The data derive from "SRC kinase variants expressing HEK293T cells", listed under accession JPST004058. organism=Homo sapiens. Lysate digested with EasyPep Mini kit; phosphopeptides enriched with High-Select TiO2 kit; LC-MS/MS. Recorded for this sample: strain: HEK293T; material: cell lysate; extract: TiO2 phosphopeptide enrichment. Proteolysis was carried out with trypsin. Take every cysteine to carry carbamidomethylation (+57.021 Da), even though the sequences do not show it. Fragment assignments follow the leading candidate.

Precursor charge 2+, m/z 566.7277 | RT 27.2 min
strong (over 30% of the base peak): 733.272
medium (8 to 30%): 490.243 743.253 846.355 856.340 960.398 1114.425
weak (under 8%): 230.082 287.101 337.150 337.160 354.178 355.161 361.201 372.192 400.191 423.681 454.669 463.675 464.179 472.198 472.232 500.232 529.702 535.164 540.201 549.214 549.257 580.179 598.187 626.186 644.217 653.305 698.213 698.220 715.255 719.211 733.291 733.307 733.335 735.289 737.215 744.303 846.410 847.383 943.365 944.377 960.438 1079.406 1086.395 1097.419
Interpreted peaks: 361.20 y2; 490.24 y3; 733.27 y4; 846.36 y5; 423.68 y5++; 960.40 y6; 287.10 b3; 400.19 b4; 472.23 y3-H2O; 715.26 y4-H2O; 943.37 y6-NH3; 472.20 y6-NH3++; 529.70 y7-NH3++; 626.19 b5-NH3; 372.19 a4
Candidate: GDNIY[Phospho]EWR
Probability correct: 99%
Also possible: none
Modified residues: phosphorylation on Y5
Calculated monoisotopic mass: 1131.4386 Da
Mass error: +1.9 ppm
Matched intensity: 65%
Bonds covered: 5 of 7
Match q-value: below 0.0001
Order not fixed by the main ion series: G1-D2, W7-R8